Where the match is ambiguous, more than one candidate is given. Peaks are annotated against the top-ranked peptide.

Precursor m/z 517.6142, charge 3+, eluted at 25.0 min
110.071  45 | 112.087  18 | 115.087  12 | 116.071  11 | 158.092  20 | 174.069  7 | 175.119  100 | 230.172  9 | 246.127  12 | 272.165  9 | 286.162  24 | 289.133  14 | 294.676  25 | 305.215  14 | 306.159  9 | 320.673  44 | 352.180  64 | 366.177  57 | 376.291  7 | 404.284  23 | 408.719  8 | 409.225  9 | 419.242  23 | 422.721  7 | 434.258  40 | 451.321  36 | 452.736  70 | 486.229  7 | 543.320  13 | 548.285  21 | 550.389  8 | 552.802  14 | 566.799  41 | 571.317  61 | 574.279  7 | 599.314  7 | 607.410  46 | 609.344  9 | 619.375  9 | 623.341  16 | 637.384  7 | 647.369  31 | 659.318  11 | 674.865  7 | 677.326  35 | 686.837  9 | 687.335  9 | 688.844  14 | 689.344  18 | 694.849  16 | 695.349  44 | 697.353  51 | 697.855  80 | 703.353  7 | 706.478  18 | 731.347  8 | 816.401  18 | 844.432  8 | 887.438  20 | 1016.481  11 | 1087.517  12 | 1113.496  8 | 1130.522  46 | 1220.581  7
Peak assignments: [(112.087, "R-NH3 immonium"), (158.092, "y1-NH3"), (175.119, "y1"), (289.133, "y2-NH3"), (305.215, "intact tag"), (306.159, "y2"), (376.291, "a1"), (404.284, "b1"), (419.242, "y3"), (452.736, "y7^2+"), (486.229, "int(EARE)"), (548.285, "y4"), (566.799, "b7^2+"), (574.279, "y9^2+"), (619.375, "a3"), (623.341, "b8^2+"), (647.369, "b3"), (659.318, "y5-H2O"), (677.326, "y5"), (816.401, "y6-NH3"), (887.438, "y7-NH3"), (1016.481, "y8-NH3"), (1130.522, "y9-NH3")]
Proposed sequence: (tmtpro)-VNEAREELMR
Match probability: 99%
Formula: C58[13C]7H112N18[15N]2O21S | Monoisotopic mass: 1549.8207 Da | Intensity explained: 39% | Cleavages seen: 7 of 9 | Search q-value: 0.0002 | Measured neutral mass: 1549.821 Da

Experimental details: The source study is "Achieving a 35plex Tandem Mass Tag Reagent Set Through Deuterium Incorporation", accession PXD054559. Biological source: Homo sapiens. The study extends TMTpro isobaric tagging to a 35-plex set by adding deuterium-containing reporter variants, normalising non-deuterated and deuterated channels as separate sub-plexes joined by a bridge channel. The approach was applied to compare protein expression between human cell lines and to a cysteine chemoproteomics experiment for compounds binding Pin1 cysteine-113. The digesting enzyme was trypsin. The fragments were produced by HCD.